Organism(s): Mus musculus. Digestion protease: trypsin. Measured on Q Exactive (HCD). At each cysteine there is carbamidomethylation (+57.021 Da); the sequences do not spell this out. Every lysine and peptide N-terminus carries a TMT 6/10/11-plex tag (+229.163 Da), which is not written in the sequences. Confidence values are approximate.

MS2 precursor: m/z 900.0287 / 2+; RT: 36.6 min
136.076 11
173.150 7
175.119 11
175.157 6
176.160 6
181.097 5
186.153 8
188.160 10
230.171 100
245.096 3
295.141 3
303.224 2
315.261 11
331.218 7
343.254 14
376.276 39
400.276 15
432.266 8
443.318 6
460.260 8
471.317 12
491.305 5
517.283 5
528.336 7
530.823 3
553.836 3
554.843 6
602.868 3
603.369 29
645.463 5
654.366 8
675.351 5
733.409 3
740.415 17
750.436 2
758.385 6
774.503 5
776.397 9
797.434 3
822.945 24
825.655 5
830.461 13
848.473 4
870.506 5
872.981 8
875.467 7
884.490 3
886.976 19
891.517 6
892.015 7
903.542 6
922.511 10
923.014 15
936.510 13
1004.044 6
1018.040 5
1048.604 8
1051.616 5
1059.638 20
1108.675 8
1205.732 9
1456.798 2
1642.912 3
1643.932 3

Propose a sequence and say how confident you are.
* LGAGPDGVEEIKR (confident, 99%)

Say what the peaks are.
230.171,intact tag
1059.638,y7
740.415,b6
400.276,b2
343.254,b1
471.317,b3
175.119,y1
315.261,a1
892.015,p-NH3^2+ iso1
528.336,b4
891.517,p-NH3^2+
903.542,y5
443.318,a3
774.503,y4
645.463,y3
797.434,b7
1456.798,y12

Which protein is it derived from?
Ribosomal protein S6 kinase alpha-3 (Rps6ka3, P18654), residues 311 to 323.

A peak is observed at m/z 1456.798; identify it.
That's y12 at m/z 1456.798, in other words the last 12 residues (GAGPDGVEEIKR), charge 1+.